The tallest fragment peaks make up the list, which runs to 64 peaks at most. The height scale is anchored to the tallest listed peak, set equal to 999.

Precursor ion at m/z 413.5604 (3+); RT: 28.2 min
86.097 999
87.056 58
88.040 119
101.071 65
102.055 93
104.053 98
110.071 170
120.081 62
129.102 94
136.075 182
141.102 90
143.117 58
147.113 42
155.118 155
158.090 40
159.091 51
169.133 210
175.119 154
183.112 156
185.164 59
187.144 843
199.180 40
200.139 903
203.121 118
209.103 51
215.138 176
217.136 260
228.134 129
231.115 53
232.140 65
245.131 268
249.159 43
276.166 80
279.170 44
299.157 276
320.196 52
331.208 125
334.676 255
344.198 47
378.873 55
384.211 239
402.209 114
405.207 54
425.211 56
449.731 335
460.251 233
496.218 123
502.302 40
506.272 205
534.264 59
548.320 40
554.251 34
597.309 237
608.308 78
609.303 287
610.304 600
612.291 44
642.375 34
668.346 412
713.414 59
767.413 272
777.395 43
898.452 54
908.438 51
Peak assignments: [(86.097, "L/I immonium"), (87.056, "a1"), (102.055, "E immonium"), (104.053, "M immonium"), (110.071, "H immonium"), (158.090, "y1-NH3"), (175.119, "y1"), (200.139, "a2"), (203.121, "MV-CO internal"), (209.103, "AH internal"), (217.136, "LM-CO internal"), (228.134, "b2"), (231.115, "MV internal"), (232.140, "y2"), (245.131, "LM internal"), (299.157, "y5^2+"), (331.208, "y3"), (334.676, "y6^2+"), (344.198, "LMV internal"), (384.211, "y7^2+"), (449.731, "y8^2+"), (460.251, "y4"), (506.272, "y9^2+"), (597.309, "y5"), (668.346, "y6"), (767.413, "y7"), (898.452, "y8")]
Interpretation: NILMVAHEVGR
Match probability: 0.99
PTMs: none
Elemental formula: C53H91N17O15S
Calculated mass: 1237.6601 Da
From protein: ATP synthase subunit gamma (NEZAVI_LOCUS5392, A0A9P0EBC3)
Location: 141-151
Organism: Nezara viridula
Neutral mass: 1237.659 Da
Stretches of unproven order: N1-I2

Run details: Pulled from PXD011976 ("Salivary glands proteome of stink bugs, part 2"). The biological material was derived from Nezara viridula. Sample details: material: salivary glands; sex and stage: mature female; extract: soluble protein extract, trypsin digest. Proteolytic enzyme: trypsin. Data acquired on Q Exactive Plus.